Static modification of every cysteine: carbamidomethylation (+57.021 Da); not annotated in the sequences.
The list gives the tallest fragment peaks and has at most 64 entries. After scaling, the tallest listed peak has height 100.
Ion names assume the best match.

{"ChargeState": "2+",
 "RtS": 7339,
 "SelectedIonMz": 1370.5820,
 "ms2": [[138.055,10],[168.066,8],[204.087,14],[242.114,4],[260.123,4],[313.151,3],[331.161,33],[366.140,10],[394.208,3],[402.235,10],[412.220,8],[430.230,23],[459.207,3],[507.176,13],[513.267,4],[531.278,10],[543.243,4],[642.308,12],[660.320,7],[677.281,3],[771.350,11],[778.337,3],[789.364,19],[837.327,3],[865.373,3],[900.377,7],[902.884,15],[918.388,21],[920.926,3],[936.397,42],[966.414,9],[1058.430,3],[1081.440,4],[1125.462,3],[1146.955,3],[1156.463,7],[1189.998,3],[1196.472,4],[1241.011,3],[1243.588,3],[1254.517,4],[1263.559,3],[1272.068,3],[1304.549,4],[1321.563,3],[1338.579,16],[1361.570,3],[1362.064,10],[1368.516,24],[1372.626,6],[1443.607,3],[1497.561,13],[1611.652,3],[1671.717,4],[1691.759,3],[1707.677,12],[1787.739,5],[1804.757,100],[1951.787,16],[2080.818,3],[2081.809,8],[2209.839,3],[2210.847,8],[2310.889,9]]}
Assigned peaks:
242.114 → b(3)-H2O
260.123 → b(3)
313.151 → b(4)-H2O
331.161 → b(4)
402.235 → a(5)
412.220 → b(5)-H2O
430.230 → b(5)
459.207 → VTEE internal
507.176 → TEEM(+15.99) internal
513.267 → b(6)-H2O
531.278 → b(6)
642.308 → b(7)-H2O
660.320 → b(7)
771.350 → b(8)-H2O
778.337 → y(6)
789.364 → b(8)
865.373 → y(7)
902.884 → y(16)++
918.388 → b(9)-H2O
936.397 → b(9)
966.414 → y(8)
1081.440 → y(9)
1125.462 → b(21)++
1146.955 → y(20)-H2O++
1189.998 → b(22)++
1196.472 → y(10)
1241.011 → y(22)++
1243.588 → b(12)
1254.517 → b(23)++
1338.579 → prec-CH4SO++
1361.570 → prec-H2O++
1362.064 → prec-NH3++
1368.516 → y(12)
1372.626 → b(13)
1497.561 → y(13)
1707.677 → y(15)
1787.739 → y(16)-NH3
1804.757 → y(16)
1951.787 → y(17)
2080.818 → y(18)
2081.809 → y(18) iso1
2209.839 → y(19)
2210.847 → y(19) iso1
2310.889 → y(20)
Proposed sequence: TSAAVTEEM(+15.99)PPLEGDDDTSRMEEVD
Reliability: 99%
Next best: nothing close
Modified residues: oxidation on M9 | Elemental formula: C109H174N28O50S2 | Precursor error: +4.4 ppm | Intensity explained: 84% | From protein: Heat shock protein HSP 90-alpha (HSP90AA1, P07900) | Residues: 708-732

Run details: The analysed material came from Homo sapiens. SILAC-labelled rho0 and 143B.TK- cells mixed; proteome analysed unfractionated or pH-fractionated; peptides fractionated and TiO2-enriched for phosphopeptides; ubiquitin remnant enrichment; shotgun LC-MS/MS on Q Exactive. Acquired with HCD fragmentation.